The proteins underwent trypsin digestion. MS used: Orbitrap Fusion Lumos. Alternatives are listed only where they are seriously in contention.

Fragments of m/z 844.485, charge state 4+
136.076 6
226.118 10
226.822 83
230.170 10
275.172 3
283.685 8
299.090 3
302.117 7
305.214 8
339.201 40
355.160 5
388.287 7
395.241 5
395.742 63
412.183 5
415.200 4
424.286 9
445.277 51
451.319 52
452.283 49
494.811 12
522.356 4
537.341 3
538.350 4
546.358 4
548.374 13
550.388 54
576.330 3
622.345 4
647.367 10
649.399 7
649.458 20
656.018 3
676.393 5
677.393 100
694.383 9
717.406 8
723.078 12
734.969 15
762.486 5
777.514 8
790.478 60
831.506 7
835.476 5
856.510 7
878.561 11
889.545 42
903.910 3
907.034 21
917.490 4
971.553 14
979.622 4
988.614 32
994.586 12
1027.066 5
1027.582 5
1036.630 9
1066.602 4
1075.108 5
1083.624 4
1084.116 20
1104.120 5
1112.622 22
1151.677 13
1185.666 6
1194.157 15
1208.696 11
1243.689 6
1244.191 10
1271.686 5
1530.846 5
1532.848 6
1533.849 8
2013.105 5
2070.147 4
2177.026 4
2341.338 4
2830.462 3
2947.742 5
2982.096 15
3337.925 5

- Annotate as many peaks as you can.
  451.319 = y1 +K(+304.21), 550.388 = y2 +V, 649.458 = y3 +V, 777.514 = y4 +Q, 878.561 = y5 +T, 1036.630 = y7 +GT, 734.969 = y8^2 +K(+304.21), 856.510 = y10^2 +QD, 907.034 = y11^2 +T, 971.553 = y12^2 +E, 1084.116 = y14^2 +PQ, 723.078 = y14^3, 1112.622 = y15^2 +G, 1194.157 = y16^2 +Y, 1243.689 = y17^2 +V, 452.283 = b1 +(+304.21)-F, 677.393 = b3 +PQ, 790.478 = b4 +I, 889.545 = b5 +V, 988.614 = b6 +V, 1151.677 = b7 +Y, 1208.696 = b8 +G, 1027.066 = y13-NH3^2, 1075.108 = y14-H2O^2, 1104.120 = y15-NH3^2, 424.286 = a1, 649.399 = a3, 762.486 = a4, 226.118 = internal PQ, 339.201 = internal PQI, 355.160 = internal PQE, 412.183 = internal GPQE, 537.341 = internal PQIVV, 676.393 = internal QDK(+304.21), 136.076 = immonium Y, 305.214 = whole tag, 1244.191 = y17^2 iso1

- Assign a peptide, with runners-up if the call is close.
  (+304.21)-FPQIVVYGPQETQDK(+304.21)GTTQVVK(+304.21) (0.99)

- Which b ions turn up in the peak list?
  b1, b3, b4, b5, b6, b7 and b8.

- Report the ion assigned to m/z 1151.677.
  m/z 1151.677 is b7: the first 7 residues (FPQIVVY), charge 1+.